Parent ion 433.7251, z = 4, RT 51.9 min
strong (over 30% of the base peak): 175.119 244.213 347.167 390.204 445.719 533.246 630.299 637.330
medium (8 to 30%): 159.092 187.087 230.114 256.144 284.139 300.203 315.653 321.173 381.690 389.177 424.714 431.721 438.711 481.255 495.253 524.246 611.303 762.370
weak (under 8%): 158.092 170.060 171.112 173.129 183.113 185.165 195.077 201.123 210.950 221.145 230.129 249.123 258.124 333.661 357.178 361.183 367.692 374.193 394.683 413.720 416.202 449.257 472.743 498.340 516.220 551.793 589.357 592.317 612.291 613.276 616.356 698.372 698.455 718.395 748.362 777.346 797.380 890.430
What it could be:
  IGLM(ox)HGHQVIPWGDR - confident, 99%
Elemental formula: C77H118N24O20S
Precursor mass error: +2.2 ppm
Share of listed intensity explained: 52%
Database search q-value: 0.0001
Protein's organism: Entamoeba histolytica
Measured neutral mass: 1730.871 Da
Order not shown by the fragments: I1-G2, L3-H7, G13-D14
Fragment annotation: y1-NH3 (158.092), immonium W (159.092), b2 (171.112), y1 (175.119), int PW-CO (256.144), y4-H2O++ (258.124), int PW (284.139), y5++ (315.653), y3 (347.167), b7++ (381.690), b8++ (445.719), b9++ (495.253), y4-NH3 (516.220), y4 (533.246), b10++ (551.793), y5-H2O (612.291), y5-NH3 (613.276), y5 (630.299), b7-CH4SO (698.372), b7 (762.370), b8 (890.430)

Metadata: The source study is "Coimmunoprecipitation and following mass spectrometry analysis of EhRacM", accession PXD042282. Species sampled: Entamoeba histolytica HM-1:IMSS. Conditions of this sample: strain: HM-1:IMSS; material: trophozoites; genotype: empty vector (pEhEx-HA mock); treatment: DSP crosslinking; medium: BIS medium; extract: anti-HA co-immunoprecipitation eluate. Proteins were subjected to digestion with trypsin. Mass spectrometer used: Orbitrap Fusion Lumos.